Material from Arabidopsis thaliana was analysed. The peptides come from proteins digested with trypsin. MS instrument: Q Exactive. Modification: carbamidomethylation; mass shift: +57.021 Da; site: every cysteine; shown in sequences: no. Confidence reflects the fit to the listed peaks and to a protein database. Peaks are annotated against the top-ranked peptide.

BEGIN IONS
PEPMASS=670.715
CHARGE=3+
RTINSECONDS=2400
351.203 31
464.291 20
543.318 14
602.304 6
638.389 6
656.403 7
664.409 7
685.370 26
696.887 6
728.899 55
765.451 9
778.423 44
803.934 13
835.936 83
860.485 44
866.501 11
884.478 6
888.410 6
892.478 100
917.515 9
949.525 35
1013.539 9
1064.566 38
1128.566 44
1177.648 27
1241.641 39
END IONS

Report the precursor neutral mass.
2009.123 Da, obtained as 3 × (m/z − 1.00728).

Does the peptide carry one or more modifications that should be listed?
Yes, it carries oxidation on M10.

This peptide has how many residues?
Length: 18 residues.

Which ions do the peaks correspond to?
351.20 y3, 464.29 y4, 664.41 y6, 685.37 y12²⁺, 728.90 y13²⁺, 765.45 y7, 778.42 y14²⁺, 803.93 y15-CH4SO²⁺, 835.94 y15²⁺, 860.49 y16-CH4SO²⁺, 866.50 y8, 892.48 y16²⁺, 1013.54 y9, 1064.57 y10-CH4SO, 1128.57 y10, 1177.65 y11-CH4SO, 1241.64 y11

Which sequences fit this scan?
1) ILIDVSKIDM(ox)TTTVLGFK [0.99]

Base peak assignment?
Ion y16²⁺ is the peak at m/z 892.478: the last 16 residues (IDVSKIDMTTTVLGFK), charge 2+.